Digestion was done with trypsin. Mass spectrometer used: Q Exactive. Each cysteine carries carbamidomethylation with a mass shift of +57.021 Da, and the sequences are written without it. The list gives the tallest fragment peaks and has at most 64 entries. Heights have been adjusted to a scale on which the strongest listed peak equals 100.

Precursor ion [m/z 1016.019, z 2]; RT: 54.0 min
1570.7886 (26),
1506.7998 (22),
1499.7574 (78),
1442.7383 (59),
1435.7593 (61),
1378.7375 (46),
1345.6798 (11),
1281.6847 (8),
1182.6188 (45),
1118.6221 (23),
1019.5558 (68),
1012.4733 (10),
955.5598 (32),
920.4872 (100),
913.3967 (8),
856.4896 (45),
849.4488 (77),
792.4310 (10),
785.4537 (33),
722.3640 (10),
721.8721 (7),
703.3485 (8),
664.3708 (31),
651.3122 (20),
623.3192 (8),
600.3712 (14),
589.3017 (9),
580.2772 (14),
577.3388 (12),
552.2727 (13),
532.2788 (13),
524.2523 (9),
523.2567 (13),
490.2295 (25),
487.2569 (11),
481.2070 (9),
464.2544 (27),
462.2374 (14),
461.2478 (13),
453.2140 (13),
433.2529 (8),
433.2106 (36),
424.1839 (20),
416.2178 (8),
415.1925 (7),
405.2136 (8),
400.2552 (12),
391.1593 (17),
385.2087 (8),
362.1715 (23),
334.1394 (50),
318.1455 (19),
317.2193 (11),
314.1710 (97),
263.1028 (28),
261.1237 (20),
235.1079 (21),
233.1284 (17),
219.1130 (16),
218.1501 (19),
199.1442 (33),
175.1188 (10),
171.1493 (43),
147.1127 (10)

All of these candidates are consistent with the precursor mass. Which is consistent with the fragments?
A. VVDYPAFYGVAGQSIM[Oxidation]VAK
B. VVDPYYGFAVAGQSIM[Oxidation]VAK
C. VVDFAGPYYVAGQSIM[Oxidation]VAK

VVDFAGPYYVAGQSIM[Oxidation]VAK, candidate C.

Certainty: near certain, 99%
Ions assigned: y1 (147.1127), a2 (171.1493), b2 (199.1442), y2 (218.1501), int FA (219.1130), int PY-CO (233.1284), int DF-CO (235.1079), int PY (261.1237), int DF (263.1028), b3 (314.1710), y3 (317.2193), int GPY (318.1455), int DFA (334.1394), int VDF (362.1715), int DFAG (391.1593), y4-CH4SO (400.2552), int PYY (424.1839), int VDFA (433.2106), y4 (464.2544), int GPYY (481.2070), int PYYV (523.2567), b5 (532.2788), y5 (577.3388), b6 (589.3017), y6-CH4SO (600.3712), int PYYVAG (651.3122), y6 (664.3708), y13(2+) (721.8721), y8-CH4SO (785.4537), y7 (792.4310), y8 (849.4488), y9-CH4SO (856.4896), y9 (920.4872), y10-CH4SO (955.5598), b9 (1012.4733), y10 (1019.5558), y11-CH4SO (1118.6221), y11 (1182.6188), y12-CH4SO (1281.6847), y12 (1345.6798), y13-CH4SO (1378.7375), y14-CH4SO (1435.7593), y13 (1442.7383), y14 (1499.7574), y15-CH4SO (1506.7998), y15 (1570.7886)